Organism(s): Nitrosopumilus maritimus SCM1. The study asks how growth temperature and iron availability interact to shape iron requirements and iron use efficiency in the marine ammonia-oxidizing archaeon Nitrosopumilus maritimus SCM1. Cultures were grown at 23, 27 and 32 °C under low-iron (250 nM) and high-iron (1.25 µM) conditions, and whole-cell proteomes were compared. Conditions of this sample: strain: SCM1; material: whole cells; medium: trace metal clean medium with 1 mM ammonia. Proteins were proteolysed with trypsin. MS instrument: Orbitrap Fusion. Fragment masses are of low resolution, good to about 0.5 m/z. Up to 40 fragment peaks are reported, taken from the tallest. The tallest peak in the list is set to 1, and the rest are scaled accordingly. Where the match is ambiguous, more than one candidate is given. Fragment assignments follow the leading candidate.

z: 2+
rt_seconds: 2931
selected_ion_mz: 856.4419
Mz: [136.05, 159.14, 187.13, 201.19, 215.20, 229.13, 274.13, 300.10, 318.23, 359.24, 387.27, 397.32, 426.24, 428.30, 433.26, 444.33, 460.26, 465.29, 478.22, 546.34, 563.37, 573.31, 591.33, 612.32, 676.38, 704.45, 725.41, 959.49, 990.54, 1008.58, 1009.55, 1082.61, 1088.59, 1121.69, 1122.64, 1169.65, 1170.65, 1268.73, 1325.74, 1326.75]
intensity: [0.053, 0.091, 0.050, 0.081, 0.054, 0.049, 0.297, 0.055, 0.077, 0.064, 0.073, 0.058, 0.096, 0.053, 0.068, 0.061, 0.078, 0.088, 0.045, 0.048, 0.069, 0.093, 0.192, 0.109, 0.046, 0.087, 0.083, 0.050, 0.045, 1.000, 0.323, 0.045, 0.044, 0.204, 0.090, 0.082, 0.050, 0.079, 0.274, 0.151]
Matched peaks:
  465.29 y4
  612.32 y5
  725.41 y6
  1008.58 y9
  1121.69 y10
  1268.73 y11
  1325.74 y12
  159.14 b2
  274.13 b3
  387.27 b4
  444.33 b5
  591.33 b6
  704.45 b7
  990.54 y9-H2O
  426.24 b5-H2O
  573.31 b6-H2O
  1082.61 b11-H2O
  359.24 a4
  563.37 a6
  676.38 a7
  959.49 a10
  1009.55 y9 13C
  1122.64 y10 13C
  1326.75 y12 13C
Ranking:
- SADIGFIPSVIFC(cam)ASK, probability 99%
Precursor mass error: +2.4 ppm; Bonds covered: 9 of 15; Taxon: Nitrosopumilus maritimus; Observed mass: 1710.869 Da; Order not shown by the fragments: S1-A2, P8-V10, C13-K16